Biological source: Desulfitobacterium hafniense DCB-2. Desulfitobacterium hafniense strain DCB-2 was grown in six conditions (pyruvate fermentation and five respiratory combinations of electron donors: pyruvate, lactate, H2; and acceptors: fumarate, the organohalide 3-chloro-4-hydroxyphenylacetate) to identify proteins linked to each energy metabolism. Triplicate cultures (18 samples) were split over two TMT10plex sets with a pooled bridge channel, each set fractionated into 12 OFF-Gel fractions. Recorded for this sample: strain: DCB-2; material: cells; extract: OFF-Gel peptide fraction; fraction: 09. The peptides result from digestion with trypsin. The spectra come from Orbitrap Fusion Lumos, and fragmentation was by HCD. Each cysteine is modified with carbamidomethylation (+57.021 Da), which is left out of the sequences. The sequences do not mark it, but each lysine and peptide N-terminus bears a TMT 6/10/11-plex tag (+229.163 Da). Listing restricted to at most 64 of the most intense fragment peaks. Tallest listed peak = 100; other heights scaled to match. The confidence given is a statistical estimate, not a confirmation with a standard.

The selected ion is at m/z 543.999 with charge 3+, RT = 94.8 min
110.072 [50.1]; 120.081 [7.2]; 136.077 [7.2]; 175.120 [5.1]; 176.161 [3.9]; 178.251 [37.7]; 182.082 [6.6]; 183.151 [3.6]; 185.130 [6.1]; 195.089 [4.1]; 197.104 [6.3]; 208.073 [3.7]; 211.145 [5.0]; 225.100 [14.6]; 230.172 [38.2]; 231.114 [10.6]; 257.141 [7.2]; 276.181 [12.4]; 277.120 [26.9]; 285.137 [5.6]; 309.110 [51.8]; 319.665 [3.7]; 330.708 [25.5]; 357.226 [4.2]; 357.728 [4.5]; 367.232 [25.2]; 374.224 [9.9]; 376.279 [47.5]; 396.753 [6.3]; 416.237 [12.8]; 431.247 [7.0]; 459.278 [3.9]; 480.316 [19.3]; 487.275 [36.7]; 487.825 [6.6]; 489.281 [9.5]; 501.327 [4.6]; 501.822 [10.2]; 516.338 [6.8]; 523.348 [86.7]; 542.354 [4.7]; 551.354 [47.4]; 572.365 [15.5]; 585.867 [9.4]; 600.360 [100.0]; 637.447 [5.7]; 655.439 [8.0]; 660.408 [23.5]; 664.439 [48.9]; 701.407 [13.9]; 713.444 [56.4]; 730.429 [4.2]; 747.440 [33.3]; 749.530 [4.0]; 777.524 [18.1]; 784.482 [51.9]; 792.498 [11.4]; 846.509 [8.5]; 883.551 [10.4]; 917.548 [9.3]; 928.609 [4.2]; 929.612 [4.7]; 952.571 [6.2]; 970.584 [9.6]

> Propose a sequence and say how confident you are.
- ADALIAVSHFK, very strong, 99%

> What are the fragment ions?
376.279 y1, 523.348 y2, 660.408 y3, 330.708 y3 2+, 747.440 y4, 374.224 y4 2+, 846.509 y5, 917.548 y6, 459.278 y6 2+, 572.365 y8 2+, 416.237 b2, 487.275 b3, 600.360 b4, 713.444 b5, 784.482 b6, 883.551 b7, 970.584 b8, 952.571 b8-H2O, 185.130 internal AL, 197.104 internal SH-CO, 225.100 internal SH, 257.141 internal HF-CO, 285.137 internal HF, 110.072 H immonium, 120.081 F immonium, 230.172 intact tag

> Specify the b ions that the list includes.
b2, b3, b4, b5, b6, b7 and b8.

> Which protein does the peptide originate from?
4Fe-4S ferredoxin iron-sulfur binding domain protein (Dhaf_4103, B8FTM0), residues 145 to 155.

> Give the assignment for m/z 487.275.
The peak at m/z 487.275 is assigned to b3, which represents the first 3 residues (ADA), charge 1+.

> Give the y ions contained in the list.
y1, y2, y3, y4, y5, y6 and y8.